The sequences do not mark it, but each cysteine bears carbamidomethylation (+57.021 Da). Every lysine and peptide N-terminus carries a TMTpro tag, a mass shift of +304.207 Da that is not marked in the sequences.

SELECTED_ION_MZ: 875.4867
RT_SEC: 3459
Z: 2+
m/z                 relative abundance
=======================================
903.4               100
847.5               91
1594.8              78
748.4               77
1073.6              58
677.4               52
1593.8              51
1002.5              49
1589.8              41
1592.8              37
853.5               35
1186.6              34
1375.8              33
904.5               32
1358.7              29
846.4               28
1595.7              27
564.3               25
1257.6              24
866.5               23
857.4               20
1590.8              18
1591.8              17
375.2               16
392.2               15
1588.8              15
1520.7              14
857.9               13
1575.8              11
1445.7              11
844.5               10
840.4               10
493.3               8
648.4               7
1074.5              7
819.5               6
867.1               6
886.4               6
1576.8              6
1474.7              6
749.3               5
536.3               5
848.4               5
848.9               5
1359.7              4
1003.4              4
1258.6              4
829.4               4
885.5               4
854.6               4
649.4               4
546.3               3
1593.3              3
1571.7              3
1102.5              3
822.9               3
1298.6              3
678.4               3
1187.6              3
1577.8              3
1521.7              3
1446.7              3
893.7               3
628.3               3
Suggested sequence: STALAVGPTGTDVTR - 99%
Calculated mass: 1748.9593 Da; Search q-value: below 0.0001; Source protein: Putative oxidoreductase (Putative secreted protein) (KY5_7082, A0A291QJV4); Residues: 318-332; Protein's organism: Streptomyces formicae; Measured neutral mass: 1748.959 Da; Order taken from the database: P8-T9, G10-D12
Ion assignments:
903.4 → y9
847.5 → b6
748.4 → b5
1073.6 → y11
677.4 → b4
1002.5 → y10
1186.6 → y12
1375.8 → b12
1358.7 → y14
846.4 → y8
564.3 → b3
1257.6 → y13
866.5 → precursor-H2O++
375.2 → y3
392.2 → b1
1575.8 → b14
493.3 → b2
648.4 → y6
1074.5 → y11 iso1
819.5 → a6
1576.8 → b14 iso1
1474.7 → b13
749.3 → b5 iso1
536.3 → a3
848.4 → b6 iso1
1359.7 → y14 iso1
1003.4 → y10 iso1
1258.6 → y13 iso1
885.5 → y9-H2O
546.3 → b3-H2O
1102.5 → b9
678.4 → b4 iso1
1187.6 → y12 iso1

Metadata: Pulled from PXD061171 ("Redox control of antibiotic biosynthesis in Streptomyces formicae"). The sample material stems from Streptomyces formicae. Sample conditions: material: whole-cell biomass; medium: SFM agar; time: 5 days growth. The proteins were cleaved with trypsin. The instrument in this experiment was Orbitrap Eclipse; ions were fragmented by CID. Fragment masses are of low resolution, good to about 0.5 m/z.